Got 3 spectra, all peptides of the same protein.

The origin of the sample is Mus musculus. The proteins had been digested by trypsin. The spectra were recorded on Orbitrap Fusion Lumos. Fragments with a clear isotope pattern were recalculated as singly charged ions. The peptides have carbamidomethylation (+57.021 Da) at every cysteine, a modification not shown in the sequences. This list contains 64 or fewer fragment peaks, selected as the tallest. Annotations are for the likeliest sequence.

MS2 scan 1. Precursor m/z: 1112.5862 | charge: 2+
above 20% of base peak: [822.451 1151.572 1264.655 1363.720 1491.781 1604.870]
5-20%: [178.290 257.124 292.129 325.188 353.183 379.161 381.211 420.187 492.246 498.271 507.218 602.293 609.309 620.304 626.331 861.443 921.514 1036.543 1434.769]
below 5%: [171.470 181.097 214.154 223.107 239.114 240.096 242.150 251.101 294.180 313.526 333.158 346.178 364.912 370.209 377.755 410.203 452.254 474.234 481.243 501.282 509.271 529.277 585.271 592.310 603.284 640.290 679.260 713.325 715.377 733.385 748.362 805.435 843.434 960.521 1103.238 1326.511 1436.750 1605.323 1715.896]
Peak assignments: 294.180 (y2 +FK) | 498.271 (y4 +GF) | 626.331 (y5 +Q) | 822.451 (y7 +PV) | 921.514 (y8 +V) | 1036.543 (y9 +D) | 1151.572 (y10 +D) | 1264.655 (y11 +L) | 1363.720 (y12 +V) | 1434.769 (y13 +A) | 1491.781 (y14 +G) | 1604.870 (y15 +L) | 492.246 (b4) | 620.304 (b5 +Q) | 733.385 (b6 +L) | 861.443 (b8 +GA) | 960.521 (b9 +V) | 481.243 (y4-17) | 609.309 (y5-17) | 805.435 (y7-17) | 1715.896 (y16-17) | 346.178 (b3-18) | 474.234 (b4-18) | 602.293 (b5-18) | 603.284 (b5-17) | 715.377 (b6-18) | 843.434 (b8-18) | 592.310 (a5) | 214.154 (QL-28 internal) | 223.107 (SY-28 internal) | 242.150 (QL internal) | 251.101 (SY internal) | 257.124 (QQ internal) | 292.129 (YQ internal) | 325.188 (PVQ internal) | 333.158 (QGF internal) | 370.209 (QQL internal) | 379.161 (SYQ internal) | 420.187 (YQQ internal) | 507.218 (SYQQ internal) | 529.277 (PVQGF internal)
Likeliest peptide: ISYQQLGAVLDDVPVQGFFK
ID confidence: 99%

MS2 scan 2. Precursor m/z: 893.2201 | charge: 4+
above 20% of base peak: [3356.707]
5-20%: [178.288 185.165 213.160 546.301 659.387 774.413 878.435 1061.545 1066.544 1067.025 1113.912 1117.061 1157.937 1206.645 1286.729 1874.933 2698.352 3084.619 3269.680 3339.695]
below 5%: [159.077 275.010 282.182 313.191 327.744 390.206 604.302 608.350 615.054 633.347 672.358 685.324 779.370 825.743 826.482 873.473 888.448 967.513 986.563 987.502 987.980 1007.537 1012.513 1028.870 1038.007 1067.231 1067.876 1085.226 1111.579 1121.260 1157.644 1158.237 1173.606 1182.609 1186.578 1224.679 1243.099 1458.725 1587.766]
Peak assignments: 390.206 (y4) | 546.301 (y6 +GV) | 659.387 (y7 +I) | 774.413 (y8 +D) | 873.473 (y9 +V) | 986.563 (y10 +L) | 1206.645 (y12 +GY) | 672.358 (y13^2 +H) | 1458.725 (y14 +D) | 1587.766 (y15 +E) | 1874.933 (y18 +SSL) | 987.502 (y19^2 +V) | 1038.007 (y20^2 +T) | 1066.544 (y21^2 +G) | 1117.061 (y22^2 +T) | 1173.606 (y23^2 +L) | 967.513 (y28^3) | 3084.619 (y30 +AL) | 1028.870 (y30^3) | 1067.231 (y31^3 +D) | 213.160 (b2 +VL) | 826.482 (b8) | 1111.579 (b11 +PGM) | 1224.679 (b12 +L) | 1182.609 (b23^2) | 3339.695 (y33-18) | 282.182 (b3-18) | 185.165 (a2) | 159.077 (SA internal)
Likeliest peptide: VLSADALRPGMLLTGTVSSLEDHGYLVDIGVGGTR
ID confidence: 99%

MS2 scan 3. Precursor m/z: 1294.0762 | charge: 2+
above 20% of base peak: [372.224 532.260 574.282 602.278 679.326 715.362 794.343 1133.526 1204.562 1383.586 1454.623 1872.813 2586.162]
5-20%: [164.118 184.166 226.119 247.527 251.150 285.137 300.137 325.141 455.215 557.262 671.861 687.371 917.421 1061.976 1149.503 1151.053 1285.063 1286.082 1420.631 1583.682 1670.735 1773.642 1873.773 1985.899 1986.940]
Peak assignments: 372.224 (y3 +PQK) | 532.260 (y4 +C) | 679.326 (y5 +F) | 794.343 (y6 +D) | 1133.526 (y9 +PLE) | 1204.562 (y10 +A) | 1420.631 (y12 +SE) | 1583.682 (y13 +Y) | 1670.735 (y14 +S) | 1872.813 (y16 +SD) | 1985.899 (y17 +L) | 1061.976 (y18^2 +H) | 602.278 (b5) | 715.362 (b6 +L) | 917.421 (b8 +SD) | 1383.586 (b12) | 1454.623 (b13 +A) | 300.137 (b3-18) | 1149.503 (b10-18) | 574.282 (a5) | 1285.063 (parent-18^2) | 226.119 (PQ internal) | 251.150 (HL internal) | 285.137 (FH internal) | 455.215 (PLED internal)
Likeliest peptide: VSMFHLSDSYSEAPLEDFCPQK
ID confidence: 99%

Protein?
Protein RRP5 homolog (Pdcd11, Q6NS46).